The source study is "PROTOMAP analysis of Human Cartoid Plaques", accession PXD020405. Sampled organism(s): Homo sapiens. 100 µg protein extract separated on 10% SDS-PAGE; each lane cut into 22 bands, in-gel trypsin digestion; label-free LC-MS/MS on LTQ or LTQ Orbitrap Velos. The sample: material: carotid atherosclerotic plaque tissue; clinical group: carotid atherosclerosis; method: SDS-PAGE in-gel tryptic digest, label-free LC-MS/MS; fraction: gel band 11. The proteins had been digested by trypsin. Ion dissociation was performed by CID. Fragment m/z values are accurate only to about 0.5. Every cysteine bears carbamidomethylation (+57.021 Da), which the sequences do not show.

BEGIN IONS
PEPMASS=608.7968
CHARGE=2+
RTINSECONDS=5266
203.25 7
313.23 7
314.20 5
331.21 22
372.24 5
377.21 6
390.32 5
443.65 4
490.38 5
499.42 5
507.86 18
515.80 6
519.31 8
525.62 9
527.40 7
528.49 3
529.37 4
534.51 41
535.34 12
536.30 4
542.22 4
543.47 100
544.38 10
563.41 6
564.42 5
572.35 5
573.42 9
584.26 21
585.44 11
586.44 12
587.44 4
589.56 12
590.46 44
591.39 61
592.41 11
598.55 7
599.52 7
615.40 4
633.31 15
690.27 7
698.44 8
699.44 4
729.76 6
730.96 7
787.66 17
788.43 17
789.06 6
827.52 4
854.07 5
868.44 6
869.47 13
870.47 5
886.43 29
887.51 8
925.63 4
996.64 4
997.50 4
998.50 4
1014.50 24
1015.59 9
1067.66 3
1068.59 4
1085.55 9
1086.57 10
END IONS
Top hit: ELM(ox)ENGPVQAL
Probability correct: 0.99
Alternative assignments: none in contention
Mods: oxidation on M3; Formula: C51H85N13O19S; Precursor mass error: -1.2 ppm; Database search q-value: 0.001; From protein: Tubulointerstitial nephritis antigen-like (TINAGL1, Q9GZM7); Location: 356-366; Organism: Homo sapiens; Measured neutral mass: 1215.579 Da
Peaks accounted for: 203.25 -> y_2 | 313.23 -> y_3-18 | 331.21 -> y_3 | 372.24 -> b_3-18 | 390.32 -> b_3 | 519.31 -> b_4 | 527.40 -> y_5 | 584.26 -> y_6 | 615.40 -> b_5-18 | 633.31 -> b_5 | 690.27 -> b_6 | 698.44 -> y_7 | 699.44 -> y_7 13C | 827.52 -> y_8 | 868.44 -> b_8-18 | 869.47 -> b_8-17 | 870.47 -> b_8-17 13C | 886.43 -> b_8 | 887.51 -> b_8 13C | 1014.50 -> b_9 | 1015.59 -> b_9 13C | 1067.66 -> b_10-18 | 1068.59 -> b_10-17 | 1085.55 -> b_10